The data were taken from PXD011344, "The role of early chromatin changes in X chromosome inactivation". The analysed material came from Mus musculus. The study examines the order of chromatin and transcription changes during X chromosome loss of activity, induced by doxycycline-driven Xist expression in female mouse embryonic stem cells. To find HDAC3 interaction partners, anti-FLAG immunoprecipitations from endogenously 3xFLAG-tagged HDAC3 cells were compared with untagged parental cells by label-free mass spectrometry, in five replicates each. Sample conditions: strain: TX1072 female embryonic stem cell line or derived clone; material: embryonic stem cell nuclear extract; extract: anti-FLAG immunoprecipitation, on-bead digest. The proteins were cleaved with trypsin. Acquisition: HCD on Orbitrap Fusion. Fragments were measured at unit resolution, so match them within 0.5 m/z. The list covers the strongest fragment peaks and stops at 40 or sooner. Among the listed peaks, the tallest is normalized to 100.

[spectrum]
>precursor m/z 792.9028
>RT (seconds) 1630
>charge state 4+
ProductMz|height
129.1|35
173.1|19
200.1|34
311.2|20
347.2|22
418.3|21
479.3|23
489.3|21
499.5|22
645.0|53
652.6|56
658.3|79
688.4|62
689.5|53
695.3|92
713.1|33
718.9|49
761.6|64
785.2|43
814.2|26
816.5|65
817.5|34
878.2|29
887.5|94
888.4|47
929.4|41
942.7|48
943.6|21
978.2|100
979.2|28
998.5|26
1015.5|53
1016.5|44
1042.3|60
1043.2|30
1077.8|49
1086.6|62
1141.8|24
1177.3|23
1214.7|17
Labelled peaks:
347.2 y3 +AEK
418.3 y4 +A
489.3 y5 +A
688.4 y7 +AQ
816.5 y8 +Q
887.5 y9 +A
1015.5 y10 +Q
1086.6 y11 +A
1214.7 y12 +Q
814.2 b14^2
878.2 b15^2 +E
942.7 b16^2 +Q
978.2 b17^2 +A
652.6 b17^3
1042.3 b18^2 +Q
695.3 b18^3
1077.8 b19^2 +A
718.9 b19^3
1141.8 b20^2 +Q
761.6 b20^3
1177.3 b21^2 +A
785.2 b21^3
998.5 y10-NH3
129.1 y1-H2O or b2^2
817.5 y8 isotope
888.4 y9 isotope
1016.5 y10 isotope
Best hit: KQVEEAERLKQSAEEQAQAQAQAQAAAEK
Conf.: 99%
Modified residues: none
Molecular formula: C130H218N42O50
Protein's organism: Mus musculus
Residues the ladder does not order: K1-E14, A23-Q24, A27-K29